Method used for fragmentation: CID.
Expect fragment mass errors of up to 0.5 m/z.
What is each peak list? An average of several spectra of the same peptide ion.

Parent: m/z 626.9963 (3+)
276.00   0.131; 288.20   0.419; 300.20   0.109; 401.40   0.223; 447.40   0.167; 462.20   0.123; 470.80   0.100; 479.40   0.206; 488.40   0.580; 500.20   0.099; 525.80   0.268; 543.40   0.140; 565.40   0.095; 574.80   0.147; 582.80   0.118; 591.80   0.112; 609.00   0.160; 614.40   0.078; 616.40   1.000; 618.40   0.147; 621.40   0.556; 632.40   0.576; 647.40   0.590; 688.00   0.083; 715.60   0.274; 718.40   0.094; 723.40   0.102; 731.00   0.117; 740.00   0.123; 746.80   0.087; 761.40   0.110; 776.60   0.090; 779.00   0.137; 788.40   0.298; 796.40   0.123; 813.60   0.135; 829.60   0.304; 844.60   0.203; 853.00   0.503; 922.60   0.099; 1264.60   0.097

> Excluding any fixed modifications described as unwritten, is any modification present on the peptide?
Yes, list oxidation on M2.

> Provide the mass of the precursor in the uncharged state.
Result 1877.967 Da; calc: (m/z − 1.00728) × 3.

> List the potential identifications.
VM(ox)TVAEFQQNVQSILR (0.99)

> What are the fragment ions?
288.20 y2 | 401.40 y3 | 447.40 b4 | 462.20 b8++ | 479.40 y8++ | 488.40 y4 | 525.80 b9++ | 543.40 y9++ | 582.80 b10++ | 616.40 y5 | 621.40 precursor-H2O+++ | 632.40 b11++ | 647.40 b6 | 715.60 y6 | 731.00 b13-H2O++ | 740.00 b13++ | 796.40 b14++ | 829.60 y7 | 853.00 b15++ | 922.60 b8

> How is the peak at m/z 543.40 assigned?
Peak m/z 543.40 -> y9++: the last 9 residues (QQNVQSILR), charge 2+.

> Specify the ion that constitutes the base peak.
The signal at m/z 616.40 is annotated y5: the last 5 residues (QSILR), charge 1+.